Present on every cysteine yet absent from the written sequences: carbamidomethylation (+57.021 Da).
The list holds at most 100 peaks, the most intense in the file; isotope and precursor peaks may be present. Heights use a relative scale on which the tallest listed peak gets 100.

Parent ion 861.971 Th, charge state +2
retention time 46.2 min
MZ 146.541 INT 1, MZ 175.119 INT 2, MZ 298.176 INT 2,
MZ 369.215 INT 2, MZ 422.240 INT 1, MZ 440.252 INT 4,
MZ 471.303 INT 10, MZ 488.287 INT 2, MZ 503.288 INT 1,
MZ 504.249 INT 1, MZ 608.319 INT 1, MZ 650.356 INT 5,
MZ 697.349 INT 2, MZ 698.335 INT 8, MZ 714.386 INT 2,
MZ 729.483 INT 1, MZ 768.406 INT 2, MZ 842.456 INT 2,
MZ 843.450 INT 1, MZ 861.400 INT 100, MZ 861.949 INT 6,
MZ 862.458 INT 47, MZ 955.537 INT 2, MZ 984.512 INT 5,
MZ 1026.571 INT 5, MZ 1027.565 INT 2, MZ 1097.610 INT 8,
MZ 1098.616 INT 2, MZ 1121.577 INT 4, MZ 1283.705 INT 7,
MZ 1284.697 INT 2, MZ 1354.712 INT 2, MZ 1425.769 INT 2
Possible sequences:
- TPVAAWAAIQQDPAKR (99%)
PTMs: none
Formula: C77H123N23O22
Monoisotopic mass: 1721.9213 Da
Intensity explained: 24%
Cleavages seen: 10 of 15
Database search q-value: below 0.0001
Taxon: Brucella abortus
Assigned peaks: y1 175.119, b3 298.176, b4 369.215, b5-H2O 422.240, b5 440.252, y4 471.303, b6-H2O 608.319, y6-NH3 697.349, y6 714.386, b8 768.406, y7 842.456, y8 955.537, y9 1026.571, y10 1097.610, y10 13C 1098.616, y11 1283.705, y12 1354.712, y13 1425.769

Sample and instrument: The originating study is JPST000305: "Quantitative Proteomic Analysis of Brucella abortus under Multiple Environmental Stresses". In terms of species, the sample is from Brucella abortus. Sample conditions: strain: 104-M; material: cells. Cleaved with trypsin. Instrument for these spectra: Q Exactive.